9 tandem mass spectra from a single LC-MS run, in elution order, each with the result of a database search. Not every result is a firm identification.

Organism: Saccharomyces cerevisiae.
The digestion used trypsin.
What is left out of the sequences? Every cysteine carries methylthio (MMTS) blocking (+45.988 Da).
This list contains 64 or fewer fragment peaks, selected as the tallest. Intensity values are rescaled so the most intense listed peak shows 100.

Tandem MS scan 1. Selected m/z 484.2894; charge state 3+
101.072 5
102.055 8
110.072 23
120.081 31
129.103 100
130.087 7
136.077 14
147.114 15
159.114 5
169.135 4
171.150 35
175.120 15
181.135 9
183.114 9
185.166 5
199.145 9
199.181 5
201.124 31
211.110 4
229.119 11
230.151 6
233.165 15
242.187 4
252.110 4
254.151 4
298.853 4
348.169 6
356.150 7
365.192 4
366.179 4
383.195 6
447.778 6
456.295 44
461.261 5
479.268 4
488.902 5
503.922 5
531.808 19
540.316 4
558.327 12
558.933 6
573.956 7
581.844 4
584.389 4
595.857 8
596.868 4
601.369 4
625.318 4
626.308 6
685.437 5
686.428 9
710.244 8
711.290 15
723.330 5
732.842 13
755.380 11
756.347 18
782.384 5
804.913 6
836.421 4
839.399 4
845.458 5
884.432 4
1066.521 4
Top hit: FLKPLNHLQAAAK, 0.90
Error: +0.5 ppm
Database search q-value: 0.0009
Taxon: Saccharomyces cerevisiae
Order not fixed by the main ion series: F1-L2, P4-H7, L8-A10
Labelled peaks:
147.11,y(1) +K
601.37,y(6)
531.81,y(10)^2
595.86,y(11)^2 +K
581.84,b(10)^2
129.10,y(1)-H2O
130.09,y(1)-NH3
201.12,y(2)-NH3
233.17,a(2)
365.19,internal-LNH
101.07,imm(Q)
110.07,imm(H)
120.08,imm(F)

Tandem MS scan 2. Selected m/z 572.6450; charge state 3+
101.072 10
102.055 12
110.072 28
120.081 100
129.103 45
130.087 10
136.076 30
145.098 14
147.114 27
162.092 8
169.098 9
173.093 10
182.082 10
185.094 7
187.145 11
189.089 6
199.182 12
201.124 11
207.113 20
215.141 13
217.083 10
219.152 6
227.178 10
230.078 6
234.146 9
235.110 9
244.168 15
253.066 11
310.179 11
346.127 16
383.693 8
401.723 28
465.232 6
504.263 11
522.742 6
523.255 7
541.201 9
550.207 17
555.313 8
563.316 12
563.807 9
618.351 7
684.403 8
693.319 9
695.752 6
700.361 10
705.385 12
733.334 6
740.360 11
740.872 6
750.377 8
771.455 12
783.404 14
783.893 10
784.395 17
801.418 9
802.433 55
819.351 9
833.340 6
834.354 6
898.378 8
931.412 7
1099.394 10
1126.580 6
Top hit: KINTNETLPSSLSSPK, 0.90
Error: +1.8 ppm
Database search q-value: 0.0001
Taxon: Saccharomyces cerevisiae
Order not fixed by the main ion series: K1-T7, S11-S14
Labelled peaks:
147.11,y(1) +K
244.17,y(2) +P
618.35,y(6)
705.39,y(7) +S
802.43,y(8) +P
401.72,y(8)^2
801.42,b(7)
129.10,y(1)-H2O
130.09,y(1)-NH3
783.40,b(7)-H2O
784.40,b(7)-NH3
102.06,imm(E)

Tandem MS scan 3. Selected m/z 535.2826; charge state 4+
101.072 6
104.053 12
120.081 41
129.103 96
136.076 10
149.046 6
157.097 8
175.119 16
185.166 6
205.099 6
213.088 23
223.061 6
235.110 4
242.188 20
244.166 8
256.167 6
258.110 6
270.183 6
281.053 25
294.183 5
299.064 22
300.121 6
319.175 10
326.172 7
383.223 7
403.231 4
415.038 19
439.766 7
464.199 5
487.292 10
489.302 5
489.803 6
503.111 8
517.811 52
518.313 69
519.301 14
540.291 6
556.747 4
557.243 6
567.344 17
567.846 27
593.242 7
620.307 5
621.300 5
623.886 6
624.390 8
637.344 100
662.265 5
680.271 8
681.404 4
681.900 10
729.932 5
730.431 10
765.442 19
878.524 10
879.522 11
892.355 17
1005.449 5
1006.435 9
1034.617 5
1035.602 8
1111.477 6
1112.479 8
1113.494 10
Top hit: FGMQESPDLVGVLKPHIDR, 0.99
Error: +1.1 ppm
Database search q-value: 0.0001
Taxon: Saccharomyces cerevisiae
Order not fixed by the main ion series: F1-G2, M3-Q4, I17-D18
Labelled peaks:
175.12,y(1) +R
403.23,y(3) +ID
540.29,y(4) +H
637.34,y(5) +P
319.18,y(5)^2
765.44,y(6) +K
383.22,y(6)^2
878.52,y(7) +L
439.77,y(7)^2
489.30,y(8)^2 +V
1034.62,y(9) +G
517.81,y(9)^2
567.34,y(10)^2 +V
623.89,y(11)^2 +L
681.40,y(12)^2 +D
729.93,y(13)^2 +P
205.10,b(2) +FG
464.20,b(4) +MQ
593.24,b(5) +E
680.27,b(6) +S
892.36,b(8) +PD
1005.45,b(9) +L
662.27,b(6)-H2O
129.10,internal-VG-CO
157.10,internal-VG
213.09,internal-PD
242.19,internal-LK
256.17,internal-VGV
258.11,internal-QE
270.18,internal-LVG
300.12,internal-SPD
326.17,internal-PDL
101.07,imm(Q)
104.05,imm(M)
120.08,imm(F)
489.80,y(8)^2+i
624.39,y(11)^2+i
879.52,y(7)+i

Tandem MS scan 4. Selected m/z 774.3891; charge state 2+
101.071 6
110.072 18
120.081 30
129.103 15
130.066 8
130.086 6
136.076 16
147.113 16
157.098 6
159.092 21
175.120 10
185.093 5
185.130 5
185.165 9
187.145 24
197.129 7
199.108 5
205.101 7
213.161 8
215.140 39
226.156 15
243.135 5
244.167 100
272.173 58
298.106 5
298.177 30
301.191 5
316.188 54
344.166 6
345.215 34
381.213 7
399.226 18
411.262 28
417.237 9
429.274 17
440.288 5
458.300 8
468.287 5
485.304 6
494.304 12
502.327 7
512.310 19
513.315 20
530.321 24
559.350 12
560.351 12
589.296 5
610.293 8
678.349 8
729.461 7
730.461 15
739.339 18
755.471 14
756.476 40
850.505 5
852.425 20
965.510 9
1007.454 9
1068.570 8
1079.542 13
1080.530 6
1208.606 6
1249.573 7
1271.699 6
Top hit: EPLENLIESGYQR, 0.90
Error: +0.6 ppm
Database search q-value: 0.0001
Taxon: Saccharomyces cerevisiae
Order not fixed by the main ion series: E1-L3, S9-Q12
Labelled peaks:
175.12,y(1) +R
610.29,y(5)
739.34,y(6) +E
852.43,y(7) +I
965.51,y(8) +L
1079.54,y(9) +N
1208.61,y(10) +E
678.35,b(6)-H2O
199.11,a(2)
101.07,imm(Q)
136.08,imm(Y)

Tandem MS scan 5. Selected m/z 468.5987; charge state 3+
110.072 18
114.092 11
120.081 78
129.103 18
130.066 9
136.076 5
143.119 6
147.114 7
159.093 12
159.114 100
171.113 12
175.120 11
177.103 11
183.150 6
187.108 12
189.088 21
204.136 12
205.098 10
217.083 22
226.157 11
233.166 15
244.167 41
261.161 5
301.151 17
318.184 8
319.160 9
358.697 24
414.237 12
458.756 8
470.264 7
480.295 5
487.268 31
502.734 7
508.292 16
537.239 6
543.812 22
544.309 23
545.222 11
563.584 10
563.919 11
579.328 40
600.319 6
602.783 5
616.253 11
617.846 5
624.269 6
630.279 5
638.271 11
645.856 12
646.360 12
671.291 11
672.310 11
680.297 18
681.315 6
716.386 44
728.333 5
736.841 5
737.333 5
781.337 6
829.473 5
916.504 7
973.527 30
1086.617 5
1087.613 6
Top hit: LGFLGSLHASVFR, 0.99
Error: +1.5 ppm
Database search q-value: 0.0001
Taxon: Saccharomyces cerevisiae
Order not fixed by the main ion series: S10-F12
Labelled peaks:
175.12,y(1) +R
508.29,y(4) +SVF
579.33,y(5) +A
716.39,y(6) +H
358.70,y(6)^2
829.47,y(7) +L
916.50,y(8) +S
458.76,y(8)^2
973.53,y(9) +G
487.27,y(9)^2
1086.62,y(10) +L
543.81,y(10)^2
645.86,y(12)^2 +GF
171.11,b(2) +LG
318.18,b(3) +F
143.12,a(2)
110.07,imm(H)
120.08,imm(F)
544.31,y(10)^2+i
646.36,y(12)^2+i
1087.61,y(10)+i

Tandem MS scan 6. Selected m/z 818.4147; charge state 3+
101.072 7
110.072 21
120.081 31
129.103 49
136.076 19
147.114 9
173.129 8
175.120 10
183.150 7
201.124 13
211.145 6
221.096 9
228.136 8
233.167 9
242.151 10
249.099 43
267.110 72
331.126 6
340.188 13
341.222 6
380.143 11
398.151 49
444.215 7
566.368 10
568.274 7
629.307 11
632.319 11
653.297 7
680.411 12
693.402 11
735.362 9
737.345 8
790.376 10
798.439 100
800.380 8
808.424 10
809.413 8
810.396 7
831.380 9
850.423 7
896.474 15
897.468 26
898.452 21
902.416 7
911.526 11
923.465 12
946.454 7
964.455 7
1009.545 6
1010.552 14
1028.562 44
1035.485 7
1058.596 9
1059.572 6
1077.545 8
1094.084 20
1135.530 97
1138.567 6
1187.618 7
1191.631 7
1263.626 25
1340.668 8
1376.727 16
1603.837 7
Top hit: EHMPIEINLLKPDDDELYLR, 0.99
Error: -3.5 ppm
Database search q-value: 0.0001
Taxon: Saccharomyces cerevisiae
Order not fixed by the main ion series: E1-H2, P4-E6, P12-D13, E16-L19
Labelled peaks:
175.12,y(1) +R
693.40,y(5)
808.42,y(6) +D
923.47,y(7) +D
1135.53,y(9) +PD
568.27,y(9)^2
1263.63,y(10) +K
632.32,y(10)^2
1376.73,y(11) +L
1603.84,y(13) +NL
1028.56,y(17)^2
1094.08,y(18)^2 +M
267.11,b(2) +EH
398.15,b(3) +M
737.35,b(6) +PIE
850.42,b(7) +I
964.46,b(8) +N
1077.55,b(9) +L
249.10,b(2)-H2O
380.14,b(3)-H2O
946.45,b(8)-H2O
183.15,internal-PI-CO
211.15,internal-PI
228.14,internal-IN
340.19,internal-PIE
341.22,internal-INL
110.07,imm(H)
136.08,imm(Y)

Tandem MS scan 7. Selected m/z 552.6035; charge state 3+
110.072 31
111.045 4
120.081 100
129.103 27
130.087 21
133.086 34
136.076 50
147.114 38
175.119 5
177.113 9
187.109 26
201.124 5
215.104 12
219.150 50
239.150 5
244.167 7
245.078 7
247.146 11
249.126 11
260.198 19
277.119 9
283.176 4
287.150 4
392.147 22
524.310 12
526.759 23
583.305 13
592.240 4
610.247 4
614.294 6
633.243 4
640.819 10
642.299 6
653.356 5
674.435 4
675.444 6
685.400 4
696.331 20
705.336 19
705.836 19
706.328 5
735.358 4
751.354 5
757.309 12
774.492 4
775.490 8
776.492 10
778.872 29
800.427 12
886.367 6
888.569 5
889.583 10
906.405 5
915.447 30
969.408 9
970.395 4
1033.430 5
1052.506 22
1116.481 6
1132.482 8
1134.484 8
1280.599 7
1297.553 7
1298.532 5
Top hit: VFEDLHDFETYLK, 0.99
Error: +0.5 ppm
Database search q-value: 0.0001
Taxon: Saccharomyces cerevisiae
Order not fixed by the main ion series: T10-Y11
Labelled peaks:
147.11,y(1) +K
260.20,y(2) +L
524.31,y(4) +TY
653.36,y(5) +E
800.43,y(6) +F
915.45,y(7) +D
1052.51,y(8) +H
526.76,y(8)^2
583.31,y(9)^2 +L
640.82,y(10)^2 +D
705.34,y(11)^2 +E
778.87,y(12)^2 +F
247.15,b(2) +VF
1132.48,b(9)
129.10,y(1)-H2O
130.09,y(1)-NH3
696.33,y(11)-H2O^2
219.15,a(2)
245.08,internal-ED
249.13,internal-FE-CO
277.12,internal-FE
392.15,internal-FED
110.07,imm(H)
120.08,imm(F)
136.08,imm(Y)
705.84,y(11)^2+i

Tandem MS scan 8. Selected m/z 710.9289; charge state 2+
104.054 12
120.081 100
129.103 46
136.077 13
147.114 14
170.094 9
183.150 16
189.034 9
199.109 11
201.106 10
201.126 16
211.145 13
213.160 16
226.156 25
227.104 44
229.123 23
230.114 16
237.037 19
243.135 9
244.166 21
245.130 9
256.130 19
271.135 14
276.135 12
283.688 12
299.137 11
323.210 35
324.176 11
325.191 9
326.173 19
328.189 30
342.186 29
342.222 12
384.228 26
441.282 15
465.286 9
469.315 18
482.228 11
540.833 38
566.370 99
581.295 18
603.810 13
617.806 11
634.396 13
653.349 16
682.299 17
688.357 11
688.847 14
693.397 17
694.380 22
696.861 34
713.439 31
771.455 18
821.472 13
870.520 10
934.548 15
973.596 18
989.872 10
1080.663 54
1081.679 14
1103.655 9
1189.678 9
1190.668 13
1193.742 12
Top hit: QLVKPIGLTQAPR, 0.60 / anything else, 0.40
Labelled peaks:
1080.66,y(10)
540.83,y(10)^2
469.32,b(4)
566.37,b(5) +P
934.55,y(9)-H2O
323.21,b(3)-H2O

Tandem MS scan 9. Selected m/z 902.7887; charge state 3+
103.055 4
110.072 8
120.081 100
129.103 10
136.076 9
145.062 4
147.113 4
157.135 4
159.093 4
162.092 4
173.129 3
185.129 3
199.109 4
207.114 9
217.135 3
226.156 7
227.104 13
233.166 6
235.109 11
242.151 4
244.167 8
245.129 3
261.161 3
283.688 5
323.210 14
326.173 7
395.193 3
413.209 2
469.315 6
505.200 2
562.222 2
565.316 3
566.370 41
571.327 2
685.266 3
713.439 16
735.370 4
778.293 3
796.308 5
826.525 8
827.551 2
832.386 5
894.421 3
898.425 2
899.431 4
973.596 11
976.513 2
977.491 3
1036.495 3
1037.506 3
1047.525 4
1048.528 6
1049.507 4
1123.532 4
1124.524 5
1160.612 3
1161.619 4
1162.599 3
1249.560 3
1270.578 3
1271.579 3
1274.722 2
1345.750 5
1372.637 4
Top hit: LAGAEEWTQNYVALLAQNYHLSSK, 0.90
Error: -0.2 ppm
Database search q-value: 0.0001
Taxon: Saccharomyces cerevisiae
Order not fixed by the main ion series: L1-A2, A4-L14, A16-Y19, H20-S23
Labelled peaks:
147.11,y(1) +K
571.33,y(5)
1047.53,y(9)
1160.61,y(10) +L
185.13,b(2) +LA
242.15,b(3) +G
129.10,y(1)-H2O
157.14,a(2)
110.07,imm(H)
136.08,imm(Y)
159.09,imm(W)
1161.62,y(10)+i